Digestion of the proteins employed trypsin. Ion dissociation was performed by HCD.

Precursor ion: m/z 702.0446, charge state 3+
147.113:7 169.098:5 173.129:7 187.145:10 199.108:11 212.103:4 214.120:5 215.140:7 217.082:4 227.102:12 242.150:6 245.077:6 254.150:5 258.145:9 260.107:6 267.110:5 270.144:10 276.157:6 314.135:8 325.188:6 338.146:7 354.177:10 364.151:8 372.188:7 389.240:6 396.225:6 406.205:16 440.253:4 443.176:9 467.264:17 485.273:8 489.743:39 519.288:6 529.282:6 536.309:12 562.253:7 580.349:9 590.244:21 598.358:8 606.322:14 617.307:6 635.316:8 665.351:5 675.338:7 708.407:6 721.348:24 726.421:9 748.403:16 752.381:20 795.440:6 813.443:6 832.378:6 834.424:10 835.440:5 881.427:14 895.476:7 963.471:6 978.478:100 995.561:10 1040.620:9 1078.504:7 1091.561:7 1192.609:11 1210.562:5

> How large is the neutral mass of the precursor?
Using (m/z − 1.00728) × 3, the mass is 2103.112 Da.

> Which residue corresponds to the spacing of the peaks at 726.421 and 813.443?
A gap of 87.022 fits serine (S), residue mass 87.032.

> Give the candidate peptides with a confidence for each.
AAAGTILQSVTIPESEFIEK
Confidence in the match: 0.99

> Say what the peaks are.
147.113 is y1, 187.145 is int. TI-CO, 199.108 is int. PE-CO, 214.120 is b3, 215.140 is int. TI, 217.082 is int. ES, 227.102 is int. PE, 242.150 is int. LQ, 258.145 is y2-H2O, 276.157 is y2, 314.135 is int. PES, 354.177 is b5-H2O, 364.151 is int. SEF, 372.188 is b5, 389.240 is y3, 443.176 is int. PESE, 467.264 is b6-H2O, 485.273 is b6, 489.743 is y8^2, 536.309 is y4, 580.349 is b7-H2O, 590.244 is int. PESEF, 598.358 is b7, 665.351 is y5, 708.407 is b8-H2O, 726.421 is b8, 752.381 is y6, 795.440 is b9-H2O, 813.443 is b9, 881.427 is y7, 978.478 is y8, 995.561 is b11-H2O, 1091.561 is y9, 1192.609 is y10
Likely interfering peptide: EHAPSIIFMDEIDSIGSSR, 3+, precursor 702.01. Ions: 267.110 is b2, 338.146 is b3, 406.205 is y4, 519.288 is y5, 606.322 is y6, 635.316 is b6, 721.348 is y7, 748.403 is b7, 963.471 is y9, 1078.504 is y10